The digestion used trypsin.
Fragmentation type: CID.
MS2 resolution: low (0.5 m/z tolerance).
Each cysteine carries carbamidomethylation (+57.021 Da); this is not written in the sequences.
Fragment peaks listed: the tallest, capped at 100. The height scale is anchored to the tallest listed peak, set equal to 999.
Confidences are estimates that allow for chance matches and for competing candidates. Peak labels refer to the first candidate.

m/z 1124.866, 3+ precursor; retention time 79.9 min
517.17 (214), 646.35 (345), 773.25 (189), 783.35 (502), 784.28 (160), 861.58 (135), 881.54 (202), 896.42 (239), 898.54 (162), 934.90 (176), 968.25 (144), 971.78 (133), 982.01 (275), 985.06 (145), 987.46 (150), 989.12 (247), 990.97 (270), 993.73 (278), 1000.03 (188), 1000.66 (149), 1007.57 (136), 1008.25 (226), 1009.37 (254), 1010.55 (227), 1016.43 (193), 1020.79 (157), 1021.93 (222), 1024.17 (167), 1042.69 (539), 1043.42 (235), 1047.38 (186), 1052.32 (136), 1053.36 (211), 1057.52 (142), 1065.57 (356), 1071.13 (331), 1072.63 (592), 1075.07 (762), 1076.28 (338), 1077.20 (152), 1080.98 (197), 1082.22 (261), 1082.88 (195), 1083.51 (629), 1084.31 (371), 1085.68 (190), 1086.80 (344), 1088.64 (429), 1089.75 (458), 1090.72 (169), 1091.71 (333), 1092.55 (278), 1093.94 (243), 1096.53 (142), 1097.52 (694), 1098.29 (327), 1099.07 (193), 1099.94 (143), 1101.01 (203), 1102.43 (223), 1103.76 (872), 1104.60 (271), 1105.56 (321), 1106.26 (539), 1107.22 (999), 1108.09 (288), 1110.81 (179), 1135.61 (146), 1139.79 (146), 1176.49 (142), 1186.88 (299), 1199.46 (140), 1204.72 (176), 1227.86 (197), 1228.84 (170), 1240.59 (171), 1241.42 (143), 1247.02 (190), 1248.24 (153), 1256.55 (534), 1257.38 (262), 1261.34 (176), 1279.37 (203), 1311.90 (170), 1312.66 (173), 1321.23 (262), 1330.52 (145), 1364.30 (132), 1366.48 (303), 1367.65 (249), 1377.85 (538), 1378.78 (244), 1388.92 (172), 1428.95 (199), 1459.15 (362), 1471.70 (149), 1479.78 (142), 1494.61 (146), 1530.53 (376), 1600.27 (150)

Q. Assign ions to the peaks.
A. 517.17 (y4); 646.35 (y5 +E); 783.35 (y6 +H); 896.42 (y7 +L); 1471.70 (y12); 1135.61 (y20^2); 1256.55 (y23^2 +GGK); 1321.23 (y24^2 +E); 1377.85 (y25^2 +L); 1459.15 (y26^2 +Y); 1530.53 (y28^2 +AA); 861.58 (b8); 1103.76 (b11 +GGK); 1364.30 (b26^2); 1428.95 (b27^2 +E); 1085.68 (b11-18); 1009.37 (y8 or b20^2); 1086.80 (y30^3 or y19^2); 784.28 (y6 isotope); 1104.60 (b11 isotope)

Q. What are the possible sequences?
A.
* DVVAAYLEGGKPADEEGAEDAFELLHEVNER, probability 0.99

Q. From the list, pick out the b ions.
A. b8, b11, b26 and b27.